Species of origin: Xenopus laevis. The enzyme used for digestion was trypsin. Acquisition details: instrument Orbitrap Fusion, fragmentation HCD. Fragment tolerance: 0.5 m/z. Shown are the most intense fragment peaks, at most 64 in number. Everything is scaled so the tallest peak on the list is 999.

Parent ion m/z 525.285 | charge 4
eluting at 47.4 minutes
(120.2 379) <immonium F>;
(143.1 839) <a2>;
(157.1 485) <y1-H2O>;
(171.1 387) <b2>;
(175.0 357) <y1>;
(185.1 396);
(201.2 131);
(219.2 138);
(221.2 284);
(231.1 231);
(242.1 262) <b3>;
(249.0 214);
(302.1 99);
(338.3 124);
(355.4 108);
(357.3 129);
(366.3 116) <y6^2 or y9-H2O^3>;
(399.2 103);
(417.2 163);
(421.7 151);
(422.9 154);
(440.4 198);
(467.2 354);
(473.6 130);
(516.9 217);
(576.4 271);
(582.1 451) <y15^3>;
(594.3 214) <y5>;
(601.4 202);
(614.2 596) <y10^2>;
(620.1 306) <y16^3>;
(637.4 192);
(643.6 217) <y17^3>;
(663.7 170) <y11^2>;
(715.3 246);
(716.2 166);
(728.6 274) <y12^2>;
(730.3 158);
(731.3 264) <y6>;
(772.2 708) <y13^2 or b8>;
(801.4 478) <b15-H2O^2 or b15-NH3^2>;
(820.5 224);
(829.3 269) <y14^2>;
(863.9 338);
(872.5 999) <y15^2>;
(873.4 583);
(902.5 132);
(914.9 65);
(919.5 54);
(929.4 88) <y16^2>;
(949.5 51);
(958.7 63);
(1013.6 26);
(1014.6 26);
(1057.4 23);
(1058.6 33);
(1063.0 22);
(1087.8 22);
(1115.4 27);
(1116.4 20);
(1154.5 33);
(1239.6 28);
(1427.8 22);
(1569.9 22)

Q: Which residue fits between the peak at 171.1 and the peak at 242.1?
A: A residue mass of 71.0, that of alanine (A), matches the observed gap of 71.0.

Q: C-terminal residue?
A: R = arginine.

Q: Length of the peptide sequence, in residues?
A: Its length is 19 residues.

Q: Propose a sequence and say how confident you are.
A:
* GLALSNSEVIRQVHNSFAR (firm, 99%)

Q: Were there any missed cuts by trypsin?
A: The enzyme failed to cut after R11, giving a count of 1.

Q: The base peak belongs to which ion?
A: Peak at m/z 872.5, assigned y15^2: the last 15 residues (SNSEVIRQVHNSFAR), charge 2+.

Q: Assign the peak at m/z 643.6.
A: The ion observed at m/z 643.6 is y17^3. It represents the last 17 residues (ALSNSEVIRQVHNSFAR), charge 3+.